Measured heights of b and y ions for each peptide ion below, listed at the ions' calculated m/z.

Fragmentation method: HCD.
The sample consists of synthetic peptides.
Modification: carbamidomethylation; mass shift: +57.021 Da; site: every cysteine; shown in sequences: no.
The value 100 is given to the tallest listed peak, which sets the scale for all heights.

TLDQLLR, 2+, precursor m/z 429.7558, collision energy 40
175.119 ; intensité 83 y1
215.139 ; intensité 21 b2
288.203 ; intensité 27 y2
401.287 ; intensité 13 y3
529.346 ; intensité 49 y4
644.373 ; intensité 100 y5
757.457 ; intensité 11 y6

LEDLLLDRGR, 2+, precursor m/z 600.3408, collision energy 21
175.119 ; intensité 6 y1
232.140 ; intensité 5 y2
243.134 ; intensité 3 b2
358.161 ; intensité 6 b3
388.242 ; intensité 100 y3
421.764 ; intensité 100 y7²⁺
471.245 ; intensité 9 b4
479.277 ; intensité 61 y8²⁺
584.329 ; intensité 14 b5
697.413 ; intensité 6 b6
812.440 ; intensité 42 b7
957.548 ; intensité 4 y8

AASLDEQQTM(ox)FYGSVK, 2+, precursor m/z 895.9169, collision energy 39
143.081 ; intensité 58 b2
147.113 ; intensité 56 y1
230.114 ; intensité 100 b3
246.181 ; intensité 27 y2
333.213 ; intensité 31 y3
390.235 ; intensité 97 y4
458.225 ; intensité 10 b5
553.298 ; intensité 77 y5
700.366 ; intensité 54 y6
847.402 ; intensité 11 y7
948.450 ; intensité 13 y8
1076.508 ; intensité 5 y9

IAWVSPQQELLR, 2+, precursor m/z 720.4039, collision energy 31
175.119 ; intensité 3 y1
185.128 ; intensité 7 b2
288.203 ; intensité 2 y2
371.208 ; intensité 28 b3
393.727 ; intensité 1 y6²⁺
401.287 ; intensité 3 y3
442.253 ; intensité 8 y7²⁺
470.276 ; intensité 6 b4
485.769 ; intensité 9 y8²⁺
530.330 ; intensité 2 y4
535.304 ; intensité 1 y9²⁺
557.308 ; intensité 2 b5
628.343 ; intensité 3 y10²⁺
658.388 ; intensité 3 y5
786.447 ; intensité 3 y6
883.500 ; intensité 64 y7
970.532 ; intensité 100 y8
1069.600 ; intensité 37 y9
1255.679 ; intensité 10 y10
1326.716 ; intensité 2 y11

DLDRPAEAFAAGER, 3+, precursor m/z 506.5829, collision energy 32
175.119 ; intensité 17 y1
216.614 ; intensité 1 y4²⁺
229.118 ; intensité 6 b2
250.627 ; intensité 1 b4²⁺
252.132 ; intensité 2 y5²⁺
299.153 ; intensité 1 b5²⁺
304.162 ; intensité 3 y2
325.666 ; intensité 4 y6²⁺
334.672 ; intensité 1 b6²⁺
361.183 ; intensité 43 y3
361.185 ; intensité 43 y7²⁺
399.193 ; intensité 8 b7²⁺
425.706 ; intensité 2 y8²⁺
432.220 ; intensité 87 y4
434.712 ; intensité 16 b8²⁺
500.246 ; intensité 8 b4
503.257 ; intensité 100 y5
508.246 ; intensité 5 b9²⁺
509.751 ; intensité 1 y10²⁺
543.764 ; intensité 1 b10²⁺
579.283 ; intensité 1 b11²⁺
587.802 ; intensité 13 y11²⁺
597.299 ; intensité 1 b5
645.315 ; intensité 48 y12²⁺
650.326 ; intensité 33 y6
668.336 ; intensité 9 b6
701.857 ; intensité 1 y13²⁺
721.363 ; intensité 12 y7
797.379 ; intensité 45 b7
850.405 ; intensité 4 y8
868.416 ; intensité 67 b8
921.442 ; intensité 1 y9
1015.484 ; intensité 14 b9
1018.495 ; intensité 3 y10
1086.521 ; intensité 3 b10

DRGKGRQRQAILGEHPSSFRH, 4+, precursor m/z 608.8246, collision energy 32
156.077 ; intensité 23 y1
272.135 ; intensité 1 b2
365.685 ; intensité 76 y6²⁺
422.909 ; intensité 2 b11³⁺
434.215 ; intensité 9 y7²⁺
477.771 ; intensité 3 b8²⁺
522.625 ; intensité 37 b14³⁺
546.278 ; intensité 13 y4
568.312 ; intensité 100 b15³⁺
600.663 ; intensité 2 b16³⁺
629.673 ; intensité 2 b17³⁺
633.310 ; intensité 24 y5
718.913 ; intensité 5 b13²⁺
721.054 ; intensité 4 y19³⁺
730.363 ; intensité 79 y6
759.741 ; intensité 5 b20³⁺
783.435 ; intensité 24 b14²⁺
851.964 ; intensité 28 b15²⁺
867.422 ; intensité 3 y7